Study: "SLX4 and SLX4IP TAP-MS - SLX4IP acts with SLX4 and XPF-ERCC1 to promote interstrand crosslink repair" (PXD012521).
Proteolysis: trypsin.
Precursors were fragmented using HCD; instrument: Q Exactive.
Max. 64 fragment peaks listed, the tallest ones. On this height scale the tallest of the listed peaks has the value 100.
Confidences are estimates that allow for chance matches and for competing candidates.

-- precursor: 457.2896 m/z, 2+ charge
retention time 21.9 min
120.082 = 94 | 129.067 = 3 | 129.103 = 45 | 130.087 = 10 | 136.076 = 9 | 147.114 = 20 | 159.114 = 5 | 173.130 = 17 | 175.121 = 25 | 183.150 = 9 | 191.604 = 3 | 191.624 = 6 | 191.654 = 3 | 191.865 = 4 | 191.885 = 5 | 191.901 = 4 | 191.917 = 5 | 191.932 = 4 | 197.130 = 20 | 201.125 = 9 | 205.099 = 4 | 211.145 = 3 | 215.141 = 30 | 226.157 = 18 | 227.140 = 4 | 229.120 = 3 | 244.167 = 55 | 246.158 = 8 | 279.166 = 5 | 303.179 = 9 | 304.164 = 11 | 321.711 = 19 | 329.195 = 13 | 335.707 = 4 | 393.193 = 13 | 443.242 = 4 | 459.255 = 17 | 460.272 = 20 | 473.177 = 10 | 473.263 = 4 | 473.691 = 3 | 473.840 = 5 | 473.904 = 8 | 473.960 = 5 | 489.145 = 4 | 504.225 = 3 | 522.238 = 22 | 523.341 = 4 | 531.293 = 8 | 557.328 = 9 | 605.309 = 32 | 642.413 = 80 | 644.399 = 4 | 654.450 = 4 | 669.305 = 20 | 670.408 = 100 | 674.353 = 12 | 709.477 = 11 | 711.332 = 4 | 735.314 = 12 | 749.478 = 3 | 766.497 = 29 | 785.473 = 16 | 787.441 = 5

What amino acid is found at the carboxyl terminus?
K = lysine.

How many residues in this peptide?
Residue count: 8.

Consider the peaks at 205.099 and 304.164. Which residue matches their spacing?
The separation is 99.065, consistent with valine (V) at residue mass 99.068.

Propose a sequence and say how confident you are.
1) FGVRPLPK (secure)

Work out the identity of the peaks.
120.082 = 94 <imm(F)> | 129.067 = 3 <n/a> | 129.103 = 45 <y1-H2O> | 130.087 = 10 <y1-NH3> | 136.076 = 9 <n/a> | 147.114 = 20 <y1> | 159.114 = 5 <n/a> | 173.130 = 17 <n/a> | 175.121 = 25 <n/a> | 183.150 = 9 <n/a> | 191.604 = 3 <n/a> | 191.624 = 6 <n/a> | 191.654 = 3 <n/a> | 191.865 = 4 <n/a> | 191.885 = 5 <n/a> | 191.901 = 4 <n/a> | 191.917 = 5 <n/a> | 191.932 = 4 <n/a> | 197.130 = 20 <n/a> | 201.125 = 9 <n/a> | 205.099 = 4 <b2> | 211.145 = 3 <n/a> | 215.141 = 30 <n/a> | 226.157 = 18 <y2-H2O> | 227.140 = 4 <y2-NH3> | 229.120 = 3 <n/a> | 244.167 = 55 <y2> | 246.158 = 8 <n/a> | 279.166 = 5 <b5++> | 303.179 = 9 <n/a> | 304.164 = 11 <b3> | 321.711 = 19 <n/a> | 329.195 = 13 <n/a> | 335.707 = 4 <b6++> | 393.193 = 13 <n/a> | 443.242 = 4 <b4-NH3> | 459.255 = 17 <n/a> | 460.272 = 20 <b4> | 473.177 = 10 <n/a> | 473.263 = 4 <n/a> | 473.691 = 3 <n/a> | 473.840 = 5 <n/a> | 473.904 = 8 <n/a> | 473.960 = 5 <n/a> | 489.145 = 4 <n/a> | 504.225 = 3 <n/a> | 522.238 = 22 <n/a> | 523.341 = 4 <n/a> | 531.293 = 8 <n/a> | 557.328 = 9 <b5> | 605.309 = 32 <n/a> | 642.413 = 80 <a6> | 644.399 = 4 <n/a> | 654.450 = 4 <n/a> | 669.305 = 20 <n/a> | 670.408 = 100 <b6> | 674.353 = 12 <n/a> | 709.477 = 11 <y6> | 711.332 = 4 <n/a> | 735.314 = 12 <n/a> | 749.478 = 3 <y7-NH3> | 766.497 = 29 <y7> | 785.473 = 16 <n/a> | 787.441 = 5 <n/a>

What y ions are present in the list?
y1, y2, y6 and y7.

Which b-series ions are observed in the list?
b2, b3, b4, b5 and b6.